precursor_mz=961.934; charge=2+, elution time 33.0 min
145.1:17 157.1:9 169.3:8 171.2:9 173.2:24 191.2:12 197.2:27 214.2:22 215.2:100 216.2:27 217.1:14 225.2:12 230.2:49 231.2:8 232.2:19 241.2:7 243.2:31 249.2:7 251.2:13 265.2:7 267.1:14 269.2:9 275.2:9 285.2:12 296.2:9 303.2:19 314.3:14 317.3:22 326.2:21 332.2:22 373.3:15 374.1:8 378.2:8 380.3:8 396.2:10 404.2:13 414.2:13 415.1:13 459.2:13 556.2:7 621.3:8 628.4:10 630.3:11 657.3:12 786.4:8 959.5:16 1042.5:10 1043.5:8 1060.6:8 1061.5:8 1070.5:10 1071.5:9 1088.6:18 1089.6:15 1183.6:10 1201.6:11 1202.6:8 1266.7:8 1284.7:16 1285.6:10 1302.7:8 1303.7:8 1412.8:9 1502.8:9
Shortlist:
1. ELTDDTFEHLTQASSGAT [90%]
Elemental formula: C80H123N21O34 | Calculated mass: 1921.8541 Da | Bonds covered: 6 of 17 | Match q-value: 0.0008 | Source protein: Thioredoxin domain-containing protein (LOC411255, A0A7M7TF71) | Location: 127-144 | Specificity: one end was not made by the enzyme | Order not shown by the fragments: E1-L2, T3-D4, D5-H9, Q12-G16, A17-T18
What each peak is:
y2-H2O 173.2
y2 191.2
a2 215.2
b2-H2O 225.2
y3-H2O 230.2
b2 243.2
b3-H2O 326.2
y5-H2O 404.2
b4 459.2
b5-H2O 556.2
y7 621.3
b6-H2O 657.3
b9-H2O 1070.5
b9 1088.6
b9 isotope 1089.6
b10-H2O 1183.6
b10 1201.6
b10 isotope 1202.6
b11-H2O 1284.7
b11-H2O isotope 1285.6
b11 1302.7
b11 isotope 1303.7

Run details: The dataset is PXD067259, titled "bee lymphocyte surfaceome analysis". Biological source: Apis mellifera. Sample conditions: material: hemocytes; extract: cell-surface tryptic shaving peptides. Cleaved with trypsin. Instrument = Orbitrap Exploris 240; fragmentation = HCD. Fragment tolerance: 0.5 m/z.